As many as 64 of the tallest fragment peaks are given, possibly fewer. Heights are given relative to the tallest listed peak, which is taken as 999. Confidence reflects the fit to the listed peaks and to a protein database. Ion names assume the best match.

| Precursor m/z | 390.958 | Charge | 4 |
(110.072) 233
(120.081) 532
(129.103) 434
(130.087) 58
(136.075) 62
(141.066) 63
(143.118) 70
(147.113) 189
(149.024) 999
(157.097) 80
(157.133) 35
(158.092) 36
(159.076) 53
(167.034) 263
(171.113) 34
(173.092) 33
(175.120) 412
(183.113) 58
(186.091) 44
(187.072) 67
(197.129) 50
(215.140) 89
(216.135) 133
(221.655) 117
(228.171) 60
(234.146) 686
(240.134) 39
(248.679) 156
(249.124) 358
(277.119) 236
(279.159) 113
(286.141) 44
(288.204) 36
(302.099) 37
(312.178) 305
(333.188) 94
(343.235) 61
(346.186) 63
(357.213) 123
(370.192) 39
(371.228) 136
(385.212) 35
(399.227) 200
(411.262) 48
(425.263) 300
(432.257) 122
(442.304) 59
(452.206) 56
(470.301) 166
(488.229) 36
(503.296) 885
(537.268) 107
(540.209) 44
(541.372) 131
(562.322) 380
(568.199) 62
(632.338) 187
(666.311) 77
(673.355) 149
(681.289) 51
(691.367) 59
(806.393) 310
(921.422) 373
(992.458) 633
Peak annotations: 175.120 -> y1 +R | 312.178 -> y2 +H | 425.263 -> y3 +L | 562.322 -> y4 +H | 691.367 -> y5 +E | 346.186 -> y5²⁺ | 806.393 -> y6 +D | 921.422 -> y7 +D | 992.458 -> y8 +A | 228.171 -> b2 +VK | 357.213 -> b3 +E | 470.301 -> b4 +I | 158.092 -> y1-NH3 | 673.355 -> y5-H2O | 452.206 -> y7-H2O²⁺ | 442.304 -> a4 | 286.141 -> int. VAD | 302.099 -> int. ADD | 371.228 -> int. KEI | 399.227 -> int. IVAD | 110.072 -> imm. H
Sequences that fit:
1. VKEIVADDEHLHR, confident, 99%
Modifications: none; Molecular formula: C67H109N21O22; Calculated monoisotopic mass: 1559.8056 Da; Intensity explained: 37%; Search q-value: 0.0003; From protein: Urocanate hydratase (hutU, A0A330GAC9); Position in protein: 379-391; Organism: Enterobacter cloacae; Measured neutral mass: 1559.803 Da; Residues whose order the peaks leave open: V1-K2

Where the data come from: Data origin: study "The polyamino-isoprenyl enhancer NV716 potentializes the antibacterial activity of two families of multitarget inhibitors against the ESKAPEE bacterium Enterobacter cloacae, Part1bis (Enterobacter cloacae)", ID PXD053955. This one is from Enterobacter cloacae. Recorded for this sample: strain: ATCC 23355; material: cell lysate; extract: streptavidin enrichment of click-labelled proteins. Protein cleavage by trypsin. The instrument in this experiment was Q Exactive Plus. Fragments with a clear isotope pattern were recalculated as singly charged ions.